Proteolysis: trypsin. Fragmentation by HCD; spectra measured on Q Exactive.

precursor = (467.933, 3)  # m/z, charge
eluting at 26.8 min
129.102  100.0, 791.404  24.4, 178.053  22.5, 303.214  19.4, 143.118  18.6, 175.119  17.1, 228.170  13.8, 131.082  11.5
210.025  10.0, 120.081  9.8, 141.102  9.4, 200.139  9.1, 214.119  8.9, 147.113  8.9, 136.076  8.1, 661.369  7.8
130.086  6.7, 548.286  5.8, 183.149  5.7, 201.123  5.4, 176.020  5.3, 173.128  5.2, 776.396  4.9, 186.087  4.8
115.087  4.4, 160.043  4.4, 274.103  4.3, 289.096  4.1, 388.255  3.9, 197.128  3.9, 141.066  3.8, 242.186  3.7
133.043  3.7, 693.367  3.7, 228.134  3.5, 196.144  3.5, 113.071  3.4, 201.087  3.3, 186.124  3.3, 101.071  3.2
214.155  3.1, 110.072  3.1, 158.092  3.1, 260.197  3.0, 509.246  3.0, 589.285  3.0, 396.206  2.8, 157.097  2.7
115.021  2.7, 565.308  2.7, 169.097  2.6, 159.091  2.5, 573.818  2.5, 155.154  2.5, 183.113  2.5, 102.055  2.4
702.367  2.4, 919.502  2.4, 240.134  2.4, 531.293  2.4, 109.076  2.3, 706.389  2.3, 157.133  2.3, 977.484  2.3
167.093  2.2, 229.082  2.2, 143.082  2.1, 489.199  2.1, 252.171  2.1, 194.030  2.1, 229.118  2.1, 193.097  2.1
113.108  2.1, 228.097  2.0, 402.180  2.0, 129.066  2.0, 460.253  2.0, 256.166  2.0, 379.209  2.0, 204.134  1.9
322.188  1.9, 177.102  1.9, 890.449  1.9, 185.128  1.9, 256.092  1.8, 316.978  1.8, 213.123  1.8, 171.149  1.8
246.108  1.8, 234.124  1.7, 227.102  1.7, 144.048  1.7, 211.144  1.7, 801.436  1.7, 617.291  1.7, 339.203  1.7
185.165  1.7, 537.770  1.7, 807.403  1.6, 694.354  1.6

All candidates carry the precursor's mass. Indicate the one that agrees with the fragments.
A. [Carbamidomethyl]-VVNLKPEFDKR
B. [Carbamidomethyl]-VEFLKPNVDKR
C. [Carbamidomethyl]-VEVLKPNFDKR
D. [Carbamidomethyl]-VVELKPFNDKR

Choose A, [Carbamidomethyl]-VVNLKPEFDKR. The number of matched b and y ions is 11 for A, 3 for B, 5 for C and 6 for D.

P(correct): 0.85
Explained peaks: 102.055 [E immonium] | 120.081 [F immonium] | 129.102 [a(1)] | 157.097 [b(1)] | 158.092 [y(1)-NH3] | 175.119 [y(1)] | 228.170 [a(2)] | 256.166 [b(2)] | 303.214 [y(2)] | 396.206 [y(6)(2+)] | 460.253 [y(7)(2+)] | 489.199 [int. PEFD] | 548.286 [y(4)-NH3] | 565.308 [y(4)] | 573.818 [y(9)(2+)] | 617.291 [int. PEFDK] | 694.354 [y(5)] | 791.404 [y(6)] | 919.502 [y(7)]